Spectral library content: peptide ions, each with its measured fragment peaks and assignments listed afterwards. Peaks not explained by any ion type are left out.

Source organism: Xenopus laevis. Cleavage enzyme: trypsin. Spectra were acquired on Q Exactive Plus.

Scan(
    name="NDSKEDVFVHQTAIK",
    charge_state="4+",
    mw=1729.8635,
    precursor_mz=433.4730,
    moz=np.array([120.081, 129.102, 130.086, 147.113, 230.076, 260.195, 349.202, 384.201, 398.737, 438.211, 460.204, 472.272, 521.806, 542.330, 543.318, 560.340, 643.842, 644.339, 697.398, 796.466]),
    abundance=np.array([999, 825, 468, 565, 73, 127, 893, 126, 417, 89, 112, 578, 80, 90, 108, 227, 88, 96, 601, 176]),
    annotation=["imm F", "y1-18", "y1-17", "y1", "b2", "y2", "y6^2+", "int(FVH)", "y7^2+", "int(HQTA)", "int(DSKE)", "y8^2+", "y9^2+", "y5-18", "y5-17", "y5", "y11^2+", "y11^2+ isotope", "y6", "y7"]
)
ID confidence: 99%

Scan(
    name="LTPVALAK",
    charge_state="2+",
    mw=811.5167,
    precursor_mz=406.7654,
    moz=np.array([70.066, 72.081, 74.061, 84.081, 86.097, 129.102, 147.113, 187.143, 197.128, 215.139, 218.149, 268.164, 299.698, 331.233, 381.249, 402.271, 452.285, 501.336, 598.388]),
    abundance=np.array([450, 91, 70, 141, 999, 192, 206, 878, 177, 290, 80, 370, 668, 55, 171, 307, 52, 166, 490]),
    annotation=["imm P", "imm V", "imm T", "imm K-17", "imm L/I", "y1-18", "y1", "a2", "b2-18", "b2", "y2", "int(PVA)", "y6^2+", "y3", "int(PVAL)", "y4", "int(PVALA)", "y5", "y6"]
)
ID confidence: 99%